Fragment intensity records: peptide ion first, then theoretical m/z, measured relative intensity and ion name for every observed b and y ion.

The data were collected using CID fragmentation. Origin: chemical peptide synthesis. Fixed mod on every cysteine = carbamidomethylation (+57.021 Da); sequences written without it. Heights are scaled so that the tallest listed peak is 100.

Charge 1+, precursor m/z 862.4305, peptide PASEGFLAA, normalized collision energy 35
- 256.1292; 1 "b3"
- 385.1718; 11 "b4"
- 421.2445; 1 "y4"
- 442.1932; 3 "b5"
- 589.2617; 30 "b6"
- 607.3086; 4 "y6"
- 694.3406; 8 "y7"
- 702.3457; 77 "b7"
- 765.3777; 2 "y8"
- 773.3828; 100 "b8"

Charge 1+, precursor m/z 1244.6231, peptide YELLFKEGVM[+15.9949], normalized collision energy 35
- 406.1973; 8 "b3"
- 519.2813; 6 "b4"
- 579.2807; 15 "y5"
- 666.3497; 14 "b5"
- 726.3491; 14 "y6"
- 794.4447; 10 "b6"
- 839.4332; 6 "y7"
- 923.4873; 48 "b7"
- 952.5172; 13 "y8"
- 980.5088; 17 "b8"
- 1079.5771; 100 "b9"

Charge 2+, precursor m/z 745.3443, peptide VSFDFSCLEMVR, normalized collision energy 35
- 274.1874; 9 "y2"
- 334.1761; 1 "b3"
- 404.1962; 1 "y6++"
- 405.2278; 40 "y3"
- 449.2031; 14 "b4"
- 521.2465; 6 "y8++"
- 534.2704; 40 "y4"
- 578.7599; 16 "y9++"
- 596.2715; 22 "b5"
- 647.3545; 28 "y5"
- 652.2941; 74 "y10++"
- 683.3035; 11 "b6"
- 695.8101; 19 "y11++"
- 807.3851; 45 "y6"
- 843.3342; 6 "b7"
- 894.4172; 100 "y7"
- 956.4182; 13 "b8"
- 1041.4856; 51 "y8"
- 1085.4608; 19 "b9"
- 1156.5126; 41 "y9"
- 1216.5013; 11 "b10"
- 1303.5809; 15 "y10"
- 1315.5697; 24 "b11"
- 1390.6130; 4 "y11"

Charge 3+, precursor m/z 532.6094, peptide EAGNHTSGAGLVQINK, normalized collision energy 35
- 251.6528; 1 "y4++"
- 261.1557; 9 "y2"
- 301.1870; 17 "y5++"
- 349.1486; 1 "b7++"
- 357.7291; 9 "y6++"
- 374.2398; 16 "y3"
- 377.6594; 2 "b8++"
- 386.2398; 20 "y7++"
- 413.1779; 5 "b9++"
- 421.7584; 3 "y8++"
- 441.6887; 3 "b10++"
- 450.2691; 4 "y9++"
- 493.7851; 2 "y10++"
- 498.2307; 25 "b11++"
- 502.2984; 54 "y4"
- 509.2103; 2 "b5"
- 547.7649; 6 "b12++"
- 601.3668; 100 "y5"
- 611.7942; 10 "b13++"
- 612.8384; 1 "y12++"
- 668.3362; 10 "b14++"
- 697.2900; 2 "b7"
- 698.3706; 8 "y14++"
- 714.4509; 8 "y6"
- 725.3577; 12 "b15++"
- 754.3115; 1 "b8"
- 771.4723; 16 "y7"
- 825.3486; 2 "b9"
- 882.3701; 2 "b10"
- 899.5309; 1 "y9"
- 995.4541; 3 "b11"

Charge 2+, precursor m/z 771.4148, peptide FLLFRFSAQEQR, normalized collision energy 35
- 261.1598; 13 "b2"
- 303.1775; 54 "y2"
- 374.2438; 7 "b3"
- 432.2201; 4 "y3"
- 491.7791; 1 "b8++"
- 511.2623; 4 "y8++"
- 521.3123; 2 "b4"
- 555.8083; 1 "b9++"
- 560.2787; 7 "y4"
- 584.7965; 5 "y9++"
- 620.3297; 1 "b10++"
- 631.3158; 13 "y5"
- 641.3386; 8 "y10++"
- 677.4133; 20 "b5"
- 684.3589; 2 "b11++"
- 697.8806; 4 "y11++"
- 718.3478; 30 "y6"
- 824.4818; 6 "b6"
- 865.4163; 60 "y7"
- 911.5138; 11 "b7"
- 982.5509; 14 "b8"
- 1021.5174; 1 "y8"
- 1110.6095; 27 "b9"
- 1168.5858; 1 "y9"
- 1239.6521; 100 "b10"
- 1367.7107; 22 "b11"